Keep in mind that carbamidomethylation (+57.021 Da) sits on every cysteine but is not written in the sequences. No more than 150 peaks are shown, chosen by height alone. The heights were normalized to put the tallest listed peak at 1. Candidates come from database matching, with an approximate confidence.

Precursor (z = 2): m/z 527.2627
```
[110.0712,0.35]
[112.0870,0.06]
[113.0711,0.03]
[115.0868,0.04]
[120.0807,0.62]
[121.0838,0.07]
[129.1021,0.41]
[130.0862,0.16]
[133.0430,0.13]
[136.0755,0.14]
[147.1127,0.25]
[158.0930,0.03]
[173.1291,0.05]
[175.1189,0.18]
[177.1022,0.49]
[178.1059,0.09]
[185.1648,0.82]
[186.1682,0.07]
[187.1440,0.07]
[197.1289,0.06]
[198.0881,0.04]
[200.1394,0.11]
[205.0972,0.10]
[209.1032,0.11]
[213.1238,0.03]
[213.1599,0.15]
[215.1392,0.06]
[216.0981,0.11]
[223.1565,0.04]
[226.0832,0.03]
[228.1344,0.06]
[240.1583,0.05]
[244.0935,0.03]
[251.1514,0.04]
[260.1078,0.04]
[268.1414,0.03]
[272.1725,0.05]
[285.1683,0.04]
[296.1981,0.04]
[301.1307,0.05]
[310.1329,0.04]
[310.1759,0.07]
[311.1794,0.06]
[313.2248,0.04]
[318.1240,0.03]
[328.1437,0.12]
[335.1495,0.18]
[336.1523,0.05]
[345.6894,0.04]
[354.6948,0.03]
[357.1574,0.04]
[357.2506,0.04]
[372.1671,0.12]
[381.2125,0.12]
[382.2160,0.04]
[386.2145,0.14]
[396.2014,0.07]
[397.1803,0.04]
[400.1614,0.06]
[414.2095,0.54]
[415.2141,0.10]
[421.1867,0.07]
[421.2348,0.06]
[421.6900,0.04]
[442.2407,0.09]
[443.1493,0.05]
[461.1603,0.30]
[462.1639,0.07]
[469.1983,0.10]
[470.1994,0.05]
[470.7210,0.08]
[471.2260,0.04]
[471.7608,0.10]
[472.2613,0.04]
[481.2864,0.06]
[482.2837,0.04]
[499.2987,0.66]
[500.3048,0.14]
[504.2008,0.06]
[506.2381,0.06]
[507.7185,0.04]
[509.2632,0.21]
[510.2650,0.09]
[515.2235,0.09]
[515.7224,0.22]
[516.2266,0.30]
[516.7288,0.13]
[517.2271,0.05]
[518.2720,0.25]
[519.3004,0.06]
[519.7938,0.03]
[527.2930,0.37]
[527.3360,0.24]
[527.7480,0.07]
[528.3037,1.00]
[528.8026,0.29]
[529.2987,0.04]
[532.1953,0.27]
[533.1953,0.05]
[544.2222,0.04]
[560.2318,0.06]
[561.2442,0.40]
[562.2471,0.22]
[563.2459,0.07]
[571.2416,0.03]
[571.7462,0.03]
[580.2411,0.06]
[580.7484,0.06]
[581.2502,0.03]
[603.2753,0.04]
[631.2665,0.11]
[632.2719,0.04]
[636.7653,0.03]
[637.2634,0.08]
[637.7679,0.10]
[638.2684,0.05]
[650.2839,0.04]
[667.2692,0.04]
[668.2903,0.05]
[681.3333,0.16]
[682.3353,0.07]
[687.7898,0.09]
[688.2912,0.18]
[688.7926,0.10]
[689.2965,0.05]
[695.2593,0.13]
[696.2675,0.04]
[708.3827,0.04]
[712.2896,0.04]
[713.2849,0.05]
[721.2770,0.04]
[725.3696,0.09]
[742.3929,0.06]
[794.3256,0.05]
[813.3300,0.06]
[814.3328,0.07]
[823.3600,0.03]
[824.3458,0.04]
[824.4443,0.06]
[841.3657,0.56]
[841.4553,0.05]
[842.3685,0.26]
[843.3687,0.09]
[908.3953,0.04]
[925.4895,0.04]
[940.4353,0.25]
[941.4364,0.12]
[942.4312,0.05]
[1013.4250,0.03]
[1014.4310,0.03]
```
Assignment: IVCYHAYK (near certain, 99%)
Modifications: only the fixed ones
Matched intensity: 32%
Cleavages seen: 7 of 7
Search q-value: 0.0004
Measured neutral mass: 1052.511 Da
Ion assignments:
ion	m/z
imm H	110.0712
y1-H2O	129.1021
y1-NH3	130.0862
imm C(cam)	133.0430
imm Y	136.0755
y1	147.1127
a2	185.1648
a2 isotope	186.1682
b2	213.1599
y2	310.1759
internal YHA	372.1671
y3	381.2125
y3 isotope	382.2160
y6 2+	421.1867
y6 2+ isotope	421.6900
internal CYH	461.1603
internal CYH isotope	462.1639
y7 2+	470.7210
y7 2+ isotope	471.2260
y4	518.2720
internal CYHA	532.1953
internal CYHA isotope	533.1953
internal VCYH	560.2318
y5	681.3333
y5 isotope	682.3353
y6-NH3	824.3458
y6	841.3657
y6 isotope	842.3685
y6 2nd isotope	843.3687
y7	940.4353
y7 isotope	941.4364

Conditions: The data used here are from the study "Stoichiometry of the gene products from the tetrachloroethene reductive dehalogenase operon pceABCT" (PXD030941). Organism of origin: Dehalobacter restrictus. Cell-free extracts and soluble and membrane fractions from cultures grown on H2 with tetrachloroethene were analysed by discovery shotgun proteomics. These runs guided peptide selection for a targeted, heavy-peptide quantification. The protease used was trypsin. MS/MS on Orbitrap Exploris 480, fragmentation by HCD.